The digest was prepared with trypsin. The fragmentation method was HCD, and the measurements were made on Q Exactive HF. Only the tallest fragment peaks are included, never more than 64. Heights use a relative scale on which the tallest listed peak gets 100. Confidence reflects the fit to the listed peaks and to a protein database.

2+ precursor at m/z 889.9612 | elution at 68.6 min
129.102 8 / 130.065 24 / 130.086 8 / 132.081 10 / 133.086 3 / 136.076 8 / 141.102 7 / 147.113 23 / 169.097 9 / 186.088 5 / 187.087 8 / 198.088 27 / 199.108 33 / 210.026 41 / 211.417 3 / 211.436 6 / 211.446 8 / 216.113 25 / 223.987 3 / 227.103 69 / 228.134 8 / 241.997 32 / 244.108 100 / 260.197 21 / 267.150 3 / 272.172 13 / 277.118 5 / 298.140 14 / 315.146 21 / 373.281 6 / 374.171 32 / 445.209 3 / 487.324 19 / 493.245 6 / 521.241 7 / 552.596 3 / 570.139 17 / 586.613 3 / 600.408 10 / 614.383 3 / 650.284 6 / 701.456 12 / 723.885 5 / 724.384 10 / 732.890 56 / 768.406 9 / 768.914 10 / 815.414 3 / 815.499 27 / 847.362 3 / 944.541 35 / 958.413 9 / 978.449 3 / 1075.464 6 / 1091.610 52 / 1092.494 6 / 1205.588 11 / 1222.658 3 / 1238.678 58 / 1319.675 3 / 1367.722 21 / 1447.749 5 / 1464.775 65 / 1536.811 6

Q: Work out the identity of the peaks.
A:
- y1+, 147.113
- y2+, 260.197
- y3+, 373.281
- y4+, 487.324
- y5+, 600.408
- y6+, 701.456
- y7+, 815.499
- y8+, 944.541
- y9+, 1091.610
- y10+, 1238.678
- y11+, 1367.722
- y12+, 1464.775
- y12++, 732.890
- y13++, 768.406
- b2+, 244.108
- b3+, 315.146
- y1-H2O+, 129.102
- y1-NH3+, 130.086
- y12-NH3+, 1447.749
- y12-H2O++, 723.885
- y12-NH3++, 724.384
- a2+, 216.113
- internal AP-CO, 141.102
- internal AP, 169.097
- internal PE-CO, 199.108
- internal PE, 227.103
- internal LN, 228.134
- internal EF, 277.118
- internal APE, 298.140
- internal PEF, 374.171
- internal APEF, 445.209
- internal PEFF, 521.241
- internal PEFFE, 650.284
- y13++ isotope, 768.914

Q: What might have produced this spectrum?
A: GWAPEFFENTLNILK (confidence 0.99)

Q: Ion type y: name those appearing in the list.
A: y1, y2, y3, y4, y5, y6, y7, y8, y9, y10, y11, y12 and y13.

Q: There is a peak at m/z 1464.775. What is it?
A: For m/z 1464.775, the assignment is y12+: the last 12 residues (PEFFENTLNILK), charge 1+.

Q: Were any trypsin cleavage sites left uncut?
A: No, none.

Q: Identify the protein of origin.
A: Sll1174 protein (sll1174, P74190), residues 177 to 191.